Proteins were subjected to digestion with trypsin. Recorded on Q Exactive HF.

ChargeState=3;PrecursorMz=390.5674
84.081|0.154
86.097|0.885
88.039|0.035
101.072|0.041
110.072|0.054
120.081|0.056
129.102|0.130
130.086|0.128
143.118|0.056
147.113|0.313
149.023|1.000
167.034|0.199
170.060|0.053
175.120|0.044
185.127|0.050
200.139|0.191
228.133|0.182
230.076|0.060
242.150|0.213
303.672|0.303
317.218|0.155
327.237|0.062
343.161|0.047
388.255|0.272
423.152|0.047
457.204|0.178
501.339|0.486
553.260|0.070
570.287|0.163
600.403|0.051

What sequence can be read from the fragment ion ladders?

With m/z 390.5674 and charge 3+, the precursor has a neutral mass of 1168.680 Da.

y series, read from the C-terminus, starting from water plus a proton (19.018):
y1 147.113: +128.095 = K
y3 317.218: +170.105 = a gap that fits A + V, or G + L/I (order open)
y4 388.255: +71.037 = A
y5 501.339: +113.084 = L/I
y6 600.403: +99.064 = V
What is left from the last y ion to MH+: 569.28 = a gap, left open

We read the b series from the N-terminus, starting from a proton (1.007):
b2 228.133: +227.126 = a gap that fits A + R, or L/I + N, or Q + V (order open)
b3 343.161: +115.028 = D
b4 457.204: +114.043 = N
b5 570.287: +113.083 = L/I

Result: (227.126 Da)DNLVLA(170.105 Da)K, incomplete where a mass is shown. Read L as L or I.

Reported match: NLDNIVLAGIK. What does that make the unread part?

227.126 = NL (calculated 227.127)
170.105 = GI (calculated 170.106)
The whole peptide comes to 1168.682 Da, against 1168.680 measured.

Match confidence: secure
Interpreted peaks: y1 +K (147.113) | y3 +GI (317.218) | y4 +A (388.255) | y5 +L (501.339) | y6 +V (600.403) | b2 +NL (228.133) | b3 +D (343.161) | b4 +N (457.204) | b5 +I (570.287) | y1-H2O (129.102) | y1-NH3 (130.086) | b5-NH3 (553.260) | a2 (200.139) | int. LA (185.127) | int. DN (230.076) | int. LAG (242.150) | Imm-K-NH3 (84.081) | Imm-L/I (86.097) | Imm-D (88.039)